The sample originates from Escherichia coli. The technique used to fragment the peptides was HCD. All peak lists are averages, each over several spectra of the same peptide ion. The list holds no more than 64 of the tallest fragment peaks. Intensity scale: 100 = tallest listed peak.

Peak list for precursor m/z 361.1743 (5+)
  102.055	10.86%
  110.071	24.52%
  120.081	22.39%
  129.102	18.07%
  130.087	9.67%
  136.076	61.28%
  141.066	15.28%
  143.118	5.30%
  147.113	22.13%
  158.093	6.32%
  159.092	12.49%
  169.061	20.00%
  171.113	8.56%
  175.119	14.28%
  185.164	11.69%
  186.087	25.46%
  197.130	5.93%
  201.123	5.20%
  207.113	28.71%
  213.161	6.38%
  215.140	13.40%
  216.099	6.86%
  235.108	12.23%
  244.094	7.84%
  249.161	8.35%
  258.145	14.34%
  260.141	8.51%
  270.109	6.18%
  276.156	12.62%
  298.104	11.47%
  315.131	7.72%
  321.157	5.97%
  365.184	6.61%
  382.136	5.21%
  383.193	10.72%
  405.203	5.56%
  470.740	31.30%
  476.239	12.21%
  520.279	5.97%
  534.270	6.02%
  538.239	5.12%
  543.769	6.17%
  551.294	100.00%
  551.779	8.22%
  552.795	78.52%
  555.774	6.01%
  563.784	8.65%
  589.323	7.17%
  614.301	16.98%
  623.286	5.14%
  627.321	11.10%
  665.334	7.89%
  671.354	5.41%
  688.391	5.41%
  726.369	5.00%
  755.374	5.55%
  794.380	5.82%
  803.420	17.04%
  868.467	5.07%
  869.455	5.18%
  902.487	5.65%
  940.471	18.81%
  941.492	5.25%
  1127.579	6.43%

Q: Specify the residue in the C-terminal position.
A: It is lysine (K).

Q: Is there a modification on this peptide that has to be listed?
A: Yes, it bears oxidation on M1.

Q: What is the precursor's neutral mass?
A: 1800.835 Da; that is (m/z − 1.00728) times 5.

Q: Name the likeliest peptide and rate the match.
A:
#1 M(+15.99)ANELTWHDVLAEEK (0.98)

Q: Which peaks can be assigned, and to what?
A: 102.055 = immonium E, 110.071 = immonium H, 129.102 = y1-H2O, 130.087 = y1-NH3, 147.113 = y1, 159.092 = immonium W, 258.145 = y2-H2O, 276.156 = y2, 315.131 = internal-ANE, 405.203 = y3, 470.740 = y8 2+, 476.239 = y4, 538.239 = internal-WHDV, 563.784 = y9 2+, 589.323 = y5, 614.301 = y10 2+, 671.354 = y6-NH3, 688.391 = y6, 726.369 = y12-H2O 2+, 803.420 = y7, 940.471 = y8